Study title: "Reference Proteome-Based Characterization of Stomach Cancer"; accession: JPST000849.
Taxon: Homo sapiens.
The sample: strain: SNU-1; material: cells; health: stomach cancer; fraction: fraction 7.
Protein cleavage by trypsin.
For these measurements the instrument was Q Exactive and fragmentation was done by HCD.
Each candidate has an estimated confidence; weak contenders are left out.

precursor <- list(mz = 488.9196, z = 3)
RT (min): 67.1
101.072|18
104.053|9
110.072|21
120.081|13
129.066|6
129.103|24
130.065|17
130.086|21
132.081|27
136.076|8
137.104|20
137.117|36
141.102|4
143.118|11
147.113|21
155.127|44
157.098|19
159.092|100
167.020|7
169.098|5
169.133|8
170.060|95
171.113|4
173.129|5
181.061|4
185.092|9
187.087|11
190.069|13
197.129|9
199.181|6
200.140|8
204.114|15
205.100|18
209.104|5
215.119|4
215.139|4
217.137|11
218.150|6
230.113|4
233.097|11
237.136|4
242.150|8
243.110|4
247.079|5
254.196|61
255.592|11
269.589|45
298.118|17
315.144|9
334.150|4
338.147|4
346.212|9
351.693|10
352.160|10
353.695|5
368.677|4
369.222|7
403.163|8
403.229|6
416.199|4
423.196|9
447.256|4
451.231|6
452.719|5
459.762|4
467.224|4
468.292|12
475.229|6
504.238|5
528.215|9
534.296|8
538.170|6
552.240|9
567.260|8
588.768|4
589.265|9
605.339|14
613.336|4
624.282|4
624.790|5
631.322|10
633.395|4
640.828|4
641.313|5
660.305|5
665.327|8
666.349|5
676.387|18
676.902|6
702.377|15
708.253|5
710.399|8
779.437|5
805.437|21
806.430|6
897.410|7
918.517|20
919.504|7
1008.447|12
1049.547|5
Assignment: WQTMIEAHVDVK(+8) (99%)
Elemental formula: C59[13C]6H101N15[15N]2O19S
Monoisotopic mass: 1463.7322 Da
Precursor error: +3.2 ppm
Intensity explained: 37%
Bond coverage: 10 of 11
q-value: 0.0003
Protein: Small ribosomal subunit protein eS1 (RPS3A, P61247)
Protein positions: 117-128
Observed mass: 1463.737 Da
Residues whose order the peaks leave open: W1-Q2
Fragment ions: 155.127 [y1]; 254.196 [y2]; 369.222 [y3]; 468.292 [y4]; 605.339 [y5]; 676.387 [y6]; 805.437 [y7]; 918.517 [y8]; 459.762 [y8(2+)]; 1049.547 [y9]; 315.144 [b2]; 416.199 [b3]; 137.117 [y1-18]; 631.322 [y11-17(2+)]; 298.118 [b2-17]; 338.147 [EAH internal]; 352.160 [HVD internal]; 423.196 [AHVD internal]; 451.231 [IEAH internal]; 101.072 [Q immonium]; 104.053 [M immonium]; 110.072 [H immonium]; 159.092 [W immonium]